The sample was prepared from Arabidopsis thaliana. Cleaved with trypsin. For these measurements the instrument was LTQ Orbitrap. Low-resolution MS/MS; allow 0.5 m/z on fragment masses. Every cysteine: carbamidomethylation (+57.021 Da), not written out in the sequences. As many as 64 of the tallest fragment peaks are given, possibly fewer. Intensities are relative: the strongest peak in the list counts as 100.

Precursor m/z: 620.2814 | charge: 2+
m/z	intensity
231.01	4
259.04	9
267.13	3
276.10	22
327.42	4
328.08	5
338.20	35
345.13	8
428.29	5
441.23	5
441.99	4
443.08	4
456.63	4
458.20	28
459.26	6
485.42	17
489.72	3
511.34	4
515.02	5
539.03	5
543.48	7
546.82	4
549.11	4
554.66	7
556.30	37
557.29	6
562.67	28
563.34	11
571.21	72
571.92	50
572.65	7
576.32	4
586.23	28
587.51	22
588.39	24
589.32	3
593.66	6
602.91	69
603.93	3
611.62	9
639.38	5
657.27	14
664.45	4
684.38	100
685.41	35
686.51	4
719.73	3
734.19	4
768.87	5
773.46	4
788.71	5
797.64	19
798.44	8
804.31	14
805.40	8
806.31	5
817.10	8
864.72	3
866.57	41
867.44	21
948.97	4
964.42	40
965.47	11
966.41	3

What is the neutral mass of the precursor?
The expression (m/z − 1.00728) × 2 evaluates to 1238.548 Da.

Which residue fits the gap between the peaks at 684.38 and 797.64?
Measured gap 113.26 versus residue mass 113.08: a match to leucine or isoleucine (L/I).

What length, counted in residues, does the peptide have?
Length: 10 residues.

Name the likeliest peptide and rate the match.
FQS[Phospho]LGAAFYR (prob. 99%)

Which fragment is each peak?
259.04 [b2-NH3], 276.10 [b2], 338.20 [y2], 345.13 [b3-H3PO4], 458.20 [b4-H3PO4], 459.26 [b4-H3PO4 13C], 485.42 [y3], 556.30 [y4 or b4], 571.21 [prec-H3PO4++], 586.23 [b6-H3PO4], 611.62 [prec-H2O++], 657.27 [b7-H3PO4], 684.38 [y6], 685.41 [y6 13C], 797.64 [y7], 798.44 [y7 13C], 804.31 [b8-H3PO4], 805.40 [b8-H3PO4 13C], 866.57 [y8-H3PO4], 867.44 [y8-H3PO4 13C], 964.42 [y8], 965.47 [y8 13C]

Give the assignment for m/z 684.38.
Ion: y6. m/z: 684.38. Corresponds to the last 6 residues (GAAFYR), charge 1+.

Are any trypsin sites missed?
No.

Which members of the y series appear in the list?
y2, y3, y6, y7 and y8.

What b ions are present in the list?
b2.